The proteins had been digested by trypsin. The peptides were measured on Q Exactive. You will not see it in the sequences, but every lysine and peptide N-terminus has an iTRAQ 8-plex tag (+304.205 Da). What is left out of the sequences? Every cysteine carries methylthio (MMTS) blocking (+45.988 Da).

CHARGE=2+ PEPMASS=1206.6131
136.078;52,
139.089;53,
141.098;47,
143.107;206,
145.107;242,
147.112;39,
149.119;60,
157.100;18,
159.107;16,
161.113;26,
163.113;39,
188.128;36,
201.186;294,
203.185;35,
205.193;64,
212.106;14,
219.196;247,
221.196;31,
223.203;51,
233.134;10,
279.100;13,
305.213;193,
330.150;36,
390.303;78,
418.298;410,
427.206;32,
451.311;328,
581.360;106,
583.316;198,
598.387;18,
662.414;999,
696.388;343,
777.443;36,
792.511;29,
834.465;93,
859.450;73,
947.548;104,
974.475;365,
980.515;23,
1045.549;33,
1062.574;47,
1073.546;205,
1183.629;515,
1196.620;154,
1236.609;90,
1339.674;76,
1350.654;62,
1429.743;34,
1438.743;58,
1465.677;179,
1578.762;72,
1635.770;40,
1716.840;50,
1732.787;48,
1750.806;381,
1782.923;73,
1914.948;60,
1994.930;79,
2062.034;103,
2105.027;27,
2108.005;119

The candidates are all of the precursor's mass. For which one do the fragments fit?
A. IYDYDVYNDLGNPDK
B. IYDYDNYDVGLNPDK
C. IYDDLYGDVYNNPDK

Select A (IYDYDVYNDLGNPDK).

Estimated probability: 99%
Assignments:
| m/z | ion |
|---|---|
| 777.44 | y4 |
| 834.47 | y5 |
| 947.55 | y6 |
| 1062.57 | y7 |
| 1339.67 | y9 |
| 1438.74 | y10 |
| 1716.84 | y12 |
| 1994.93 | y14 |
| 418.30 | b1 |
| 581.36 | b2 |
| 696.39 | b3 |
| 859.45 | b4 |
| 974.48 | b5 |
| 1073.55 | b6 |
| 1236.61 | b7 |
| 1350.65 | b8 |
| 1465.68 | b9 |
| 1578.76 | b10 |
| 1635.77 | b11 |
| 1045.55 | y7-NH3 |
| 1732.79 | b12-NH3 |
| 390.30 | a1 |
| 279.10 | int. YD |
| 136.08 | Y immonium |
| 305.21 | whole tag |